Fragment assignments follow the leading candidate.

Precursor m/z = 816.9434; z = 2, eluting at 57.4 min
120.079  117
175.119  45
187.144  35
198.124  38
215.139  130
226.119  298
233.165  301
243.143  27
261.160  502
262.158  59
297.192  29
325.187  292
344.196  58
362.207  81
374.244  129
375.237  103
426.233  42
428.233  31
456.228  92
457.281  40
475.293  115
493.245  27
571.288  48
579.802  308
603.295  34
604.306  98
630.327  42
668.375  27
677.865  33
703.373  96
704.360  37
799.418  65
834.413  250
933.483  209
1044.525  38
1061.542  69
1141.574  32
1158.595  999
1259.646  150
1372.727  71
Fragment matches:
- 175.119: y1
- 375.237: y3
- 604.306: y5
- 703.373: y6
- 834.413: y7
- 933.483: y8
- 1061.542: y9
- 1158.595: y10
- 579.802: y10^2
- 1259.646: y11
- 630.327: y11^2
- 1372.727: y12
- 261.160: b2
- 374.244: b3
- 475.293: b4
- 1044.525: y9-17
- 1141.574: y10-17
- 571.288: y10-17^2
- 677.865: y12-18^2
- 457.281: b4-18
- 233.165: a2
- 187.144: int LT-28
- 198.124: int PQ-28
- 215.139: int LT
- 226.119: int PQ
- 325.187: int PQV
- 344.196: int FLT-18
- 362.207: int FLT
- 426.233: int TPQV
- 456.228: int PQVM
- 120.079: immonium F
Call: LFLTPQVMVNDLSR
Est. probability: 0.99
Mass error: +1.1 ppm | Intensity explained: 94% | Source protein: Fanconi anemia group M protein (FANCM, Q8IYD8) | Protein positions: 187-200 | Order not shown by the fragments: L1-F2, N10-D11, L12-S13

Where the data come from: Sample organism: Homo sapiens. The fragmentation method was HCD.